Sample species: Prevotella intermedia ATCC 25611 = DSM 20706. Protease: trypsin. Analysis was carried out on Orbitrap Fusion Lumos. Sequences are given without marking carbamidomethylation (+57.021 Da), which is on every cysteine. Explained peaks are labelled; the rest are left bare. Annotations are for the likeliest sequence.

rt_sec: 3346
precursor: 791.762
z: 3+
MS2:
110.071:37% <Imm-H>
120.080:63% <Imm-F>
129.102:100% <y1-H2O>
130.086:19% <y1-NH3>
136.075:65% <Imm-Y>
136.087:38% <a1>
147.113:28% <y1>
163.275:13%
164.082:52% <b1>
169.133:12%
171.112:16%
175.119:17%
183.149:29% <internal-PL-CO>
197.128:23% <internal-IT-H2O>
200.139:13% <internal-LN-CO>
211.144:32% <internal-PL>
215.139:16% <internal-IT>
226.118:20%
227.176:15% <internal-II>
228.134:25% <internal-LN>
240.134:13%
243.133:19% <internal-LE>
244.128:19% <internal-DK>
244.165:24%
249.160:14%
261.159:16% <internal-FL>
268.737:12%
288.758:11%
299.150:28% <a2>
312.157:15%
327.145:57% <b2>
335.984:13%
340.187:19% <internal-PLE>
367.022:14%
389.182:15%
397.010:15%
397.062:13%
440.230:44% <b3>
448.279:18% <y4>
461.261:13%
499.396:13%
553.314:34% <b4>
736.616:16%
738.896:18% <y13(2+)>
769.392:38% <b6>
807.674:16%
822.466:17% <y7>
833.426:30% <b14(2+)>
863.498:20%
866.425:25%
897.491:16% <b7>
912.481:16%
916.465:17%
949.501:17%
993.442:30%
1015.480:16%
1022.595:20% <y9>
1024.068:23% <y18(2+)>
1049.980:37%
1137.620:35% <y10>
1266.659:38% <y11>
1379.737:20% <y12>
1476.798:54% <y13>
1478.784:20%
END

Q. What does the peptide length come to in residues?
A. Peptide length = 20 residues.

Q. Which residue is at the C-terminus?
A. Residue: lysine (K).

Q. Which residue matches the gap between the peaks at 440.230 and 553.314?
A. The gap equals 113.084 and corresponds to leucine or isoleucine (L/I), which has a residue mass of 113.084.

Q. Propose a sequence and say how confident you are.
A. (+26)-HYIITDKPLEDSLNFLTSIK
Assignment confidence: 90%

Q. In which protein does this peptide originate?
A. SIR2 family protein (CLI71_08195, A0A2A6EEE8), residues 232 to 251 (other genes whose proteins hold it: 2).